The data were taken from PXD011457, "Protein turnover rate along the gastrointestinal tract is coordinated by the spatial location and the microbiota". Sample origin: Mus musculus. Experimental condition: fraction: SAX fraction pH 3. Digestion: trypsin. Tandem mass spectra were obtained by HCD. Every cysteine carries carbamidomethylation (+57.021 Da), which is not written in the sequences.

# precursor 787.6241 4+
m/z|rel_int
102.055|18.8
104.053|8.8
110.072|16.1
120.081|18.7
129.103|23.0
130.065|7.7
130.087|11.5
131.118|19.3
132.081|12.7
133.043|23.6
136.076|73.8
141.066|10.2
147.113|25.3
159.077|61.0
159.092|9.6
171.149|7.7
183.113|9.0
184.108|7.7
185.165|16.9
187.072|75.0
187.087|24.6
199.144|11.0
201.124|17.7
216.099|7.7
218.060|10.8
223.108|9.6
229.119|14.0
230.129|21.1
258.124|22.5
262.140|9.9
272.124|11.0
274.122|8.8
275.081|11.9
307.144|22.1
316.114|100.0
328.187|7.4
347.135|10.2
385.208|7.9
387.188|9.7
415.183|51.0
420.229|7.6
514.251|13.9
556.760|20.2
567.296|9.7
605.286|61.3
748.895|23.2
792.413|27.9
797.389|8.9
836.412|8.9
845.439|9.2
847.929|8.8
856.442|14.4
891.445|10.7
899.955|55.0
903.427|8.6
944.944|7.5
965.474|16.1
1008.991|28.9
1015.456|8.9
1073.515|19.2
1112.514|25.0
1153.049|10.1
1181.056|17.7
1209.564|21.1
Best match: DAEVVLCGGTESMSQSPYCVRNVRFGTK
Certainty: highly likely
Precursor error: +2.8 ppm
Bond coverage: 13 of 27
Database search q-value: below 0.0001
Protein: 3-ketoacyl-CoA thiolase, mitochondrial (Acaa2, Q8BWT1)
Location: 110-137
Organism: Mus musculus
Observed mass: 3146.467 Da
Stretches of unproven order: D1-A2, L6-C7, G8-T10, P17-T27
Ions assigned:
ion	m/z
b3	316.114
b2	187.072
immonium Y	136.076
a2	159.077
y15 2+	899.955
b4	415.183
y17 2+	1008.991
y13 2+	792.413
y1	147.113
immonium C(cam)	133.043
y12 2+	748.895
y1-H2O	129.103
y18 2+	1073.515
immonium E	102.055
immonium F	120.081
int. EV-CO	201.124
y21 2+	1181.056
y16 2+	965.474
y14 2+	856.442
int. EV	229.119
b5	514.251
int. CGG	275.081
y1-NH3	130.087
int. VV	199.144
int. CG	218.060
y15-NH3 2+	891.445
a4	387.188
int. LC	274.122
y14-NH3 2+	847.929
immonium M	104.053
int. SQ	216.099
int. VV-CO	171.149
int. EVV	328.187
Looks chimeric with: YSNPPSMTEFLCK, charge 2, m/z 787.35; its peaks: y2 307.144, y3 420.229, y4 567.296, y6 797.389, y8 1015.456, y9 1112.514, y10 1209.564